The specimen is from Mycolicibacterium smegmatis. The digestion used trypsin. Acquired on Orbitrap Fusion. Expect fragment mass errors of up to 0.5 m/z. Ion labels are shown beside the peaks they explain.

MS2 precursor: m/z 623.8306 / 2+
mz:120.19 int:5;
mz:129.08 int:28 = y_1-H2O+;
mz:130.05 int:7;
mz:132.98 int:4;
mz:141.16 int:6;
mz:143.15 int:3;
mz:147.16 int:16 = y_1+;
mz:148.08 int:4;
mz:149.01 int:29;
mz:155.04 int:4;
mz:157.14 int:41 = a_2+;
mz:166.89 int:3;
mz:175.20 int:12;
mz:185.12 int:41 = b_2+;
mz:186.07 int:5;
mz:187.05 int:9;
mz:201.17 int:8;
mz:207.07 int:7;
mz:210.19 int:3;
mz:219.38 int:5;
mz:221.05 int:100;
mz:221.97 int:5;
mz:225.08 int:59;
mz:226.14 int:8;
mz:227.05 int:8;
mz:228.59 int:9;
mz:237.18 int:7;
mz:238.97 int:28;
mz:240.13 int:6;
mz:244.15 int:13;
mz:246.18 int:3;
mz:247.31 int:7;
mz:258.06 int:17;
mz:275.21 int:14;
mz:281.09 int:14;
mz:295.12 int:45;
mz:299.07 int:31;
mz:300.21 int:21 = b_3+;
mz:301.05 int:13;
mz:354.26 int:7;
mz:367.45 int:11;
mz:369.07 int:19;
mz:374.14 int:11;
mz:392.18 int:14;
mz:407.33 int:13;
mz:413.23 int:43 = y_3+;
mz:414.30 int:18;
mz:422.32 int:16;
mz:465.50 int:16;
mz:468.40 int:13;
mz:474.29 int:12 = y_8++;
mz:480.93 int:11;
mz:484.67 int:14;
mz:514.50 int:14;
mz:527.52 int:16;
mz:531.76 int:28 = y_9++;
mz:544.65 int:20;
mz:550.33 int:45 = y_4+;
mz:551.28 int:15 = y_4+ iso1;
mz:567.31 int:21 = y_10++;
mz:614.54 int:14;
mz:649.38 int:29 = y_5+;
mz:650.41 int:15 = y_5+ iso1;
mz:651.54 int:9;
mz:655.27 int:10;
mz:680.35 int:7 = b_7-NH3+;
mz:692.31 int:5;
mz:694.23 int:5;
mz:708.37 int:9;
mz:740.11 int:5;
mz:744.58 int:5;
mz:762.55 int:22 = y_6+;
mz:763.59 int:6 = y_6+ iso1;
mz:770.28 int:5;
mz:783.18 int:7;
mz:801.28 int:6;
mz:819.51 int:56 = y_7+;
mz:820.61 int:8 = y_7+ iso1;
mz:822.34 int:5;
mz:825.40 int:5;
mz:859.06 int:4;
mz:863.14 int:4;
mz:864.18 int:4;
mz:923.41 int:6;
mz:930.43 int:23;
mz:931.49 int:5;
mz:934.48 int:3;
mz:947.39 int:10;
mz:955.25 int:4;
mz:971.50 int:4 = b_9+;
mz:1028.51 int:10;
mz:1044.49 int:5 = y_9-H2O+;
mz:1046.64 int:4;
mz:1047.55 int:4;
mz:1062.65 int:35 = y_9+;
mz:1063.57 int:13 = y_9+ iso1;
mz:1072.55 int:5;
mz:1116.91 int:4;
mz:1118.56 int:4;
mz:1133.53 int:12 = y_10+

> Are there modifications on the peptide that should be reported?
No reportable modification.

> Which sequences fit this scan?
LADQGLVHHEK
Estimated probability: 99%
Also possible: nothing close

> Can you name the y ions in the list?
y1, y3, y4, y5, y6, y7, y8, y9 and y10.

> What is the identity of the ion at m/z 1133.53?
The ion at m/z 1133.53 is y_10+, corresponding to the last 10 residues (ADQGLVHHEK), charge 1+.

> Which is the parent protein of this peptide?
Manganese transport regulator (sirR, I7G0F8), residues 55 to 65.